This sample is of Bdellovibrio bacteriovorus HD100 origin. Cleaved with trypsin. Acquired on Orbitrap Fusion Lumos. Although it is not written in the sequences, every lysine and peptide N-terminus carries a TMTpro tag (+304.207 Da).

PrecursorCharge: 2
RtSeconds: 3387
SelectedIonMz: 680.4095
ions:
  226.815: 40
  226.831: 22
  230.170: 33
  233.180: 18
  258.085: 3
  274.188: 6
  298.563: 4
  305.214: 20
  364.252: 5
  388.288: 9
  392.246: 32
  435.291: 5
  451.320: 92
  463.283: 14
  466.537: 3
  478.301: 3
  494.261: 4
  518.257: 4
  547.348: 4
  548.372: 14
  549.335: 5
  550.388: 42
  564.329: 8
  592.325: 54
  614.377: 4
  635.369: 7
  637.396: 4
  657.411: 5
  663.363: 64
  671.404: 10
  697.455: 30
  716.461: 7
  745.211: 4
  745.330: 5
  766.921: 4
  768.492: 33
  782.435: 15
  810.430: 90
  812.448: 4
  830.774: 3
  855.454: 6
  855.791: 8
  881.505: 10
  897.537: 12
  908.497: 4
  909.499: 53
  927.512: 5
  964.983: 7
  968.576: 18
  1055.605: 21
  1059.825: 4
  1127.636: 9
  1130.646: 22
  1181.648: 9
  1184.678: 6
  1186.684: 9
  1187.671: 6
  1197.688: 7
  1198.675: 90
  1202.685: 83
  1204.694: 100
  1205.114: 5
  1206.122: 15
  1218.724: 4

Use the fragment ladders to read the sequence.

The neutral mass of the precursor (m/z 680.4095, 2+) is 1358.804 Da.

We read the y series from the C-terminus, starting from water plus a proton (19.018):
y1 451.320: +432.302 = K(+304.21)
y2 550.388: +99.068 = V
y3 697.455: +147.067 = F
y4 768.492: +71.037 = A
y5 897.537: +129.045 = E
y6 968.576: +71.039 = A
Remainder from the last y ion to MH+: 391.24 = S with the terminal +304.21

For the b series, read from the N-terminus and start from a proton (1.007):
b1 392.246: +391.239 = S with the terminal +304.21
b2 463.283: +71.037 = A
b3 592.325: +129.042 = E
b4 663.363: +71.038 = A
b5 810.430: +147.067 = F
b6 909.499: +99.069 = V
Gap from the last b ion to MH+ - H2O: 432.30 = K(+304.21)

With a calculated mass of 1358.805 Da, SAEAFVK is the matched peptide.

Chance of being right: 0.99
Annotated peaks:
305.21,intact tag
364.25,a1
392.25,b1
435.29,a2
451.32,y1
463.28,b2
550.39,y2
564.33,a3
592.33,b3
635.37,a4
663.36,b4
671.40,p-H2O++
697.46,y3
768.49,y4
782.44,a5
810.43,b5
881.51,a6
897.54,y5
909.50,b6
968.58,y6